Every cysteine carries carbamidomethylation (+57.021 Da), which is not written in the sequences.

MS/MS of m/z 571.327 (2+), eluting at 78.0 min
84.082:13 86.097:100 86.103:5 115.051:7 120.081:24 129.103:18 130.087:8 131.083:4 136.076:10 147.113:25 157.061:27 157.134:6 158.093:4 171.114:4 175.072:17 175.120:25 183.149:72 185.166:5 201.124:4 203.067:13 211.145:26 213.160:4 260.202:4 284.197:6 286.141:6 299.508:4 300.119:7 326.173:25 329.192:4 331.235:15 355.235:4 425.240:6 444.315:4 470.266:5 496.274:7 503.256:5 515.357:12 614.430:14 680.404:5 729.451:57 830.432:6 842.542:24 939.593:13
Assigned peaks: 84.082 imm(K-NH3) | 86.097 imm(L/I) | 129.103 y1-H2O | 130.087 y1-NH3 | 147.113 y1 | 171.114 int(VA) | 175.072 a2 | 183.149 int(PL-CO) | 203.067 b2 | 211.145 int(PL) | 260.202 y2 | 284.197 int(VAI) | 286.141 int(DVA) | 300.119 b3 | 326.173 int(DPL) | 331.235 y3 | 355.235 int(VAIA) | 425.240 int(PLDV) | 444.315 y4 | 515.357 y5 | 614.430 y6 | 729.451 y7 | 842.542 y8 | 939.593 y9
Likeliest peptide: SDPLDVAIALK (99%)
PTMs: none
Molecular formula: C51H88N12O17
Theoretical neutral mass: 1140.6390 Da
Share of listed intensity explained: 76%
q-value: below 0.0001
Precursor neutral mass: 1140.639 Da
Residues the ladder does not order: S1-D2

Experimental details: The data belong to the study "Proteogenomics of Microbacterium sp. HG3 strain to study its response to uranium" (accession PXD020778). This one is from Microbacterium sp. Sample conditions: strain: HG3. Proteins were cut into peptides with trypsin. Instrument for these spectra: Q Exactive HF.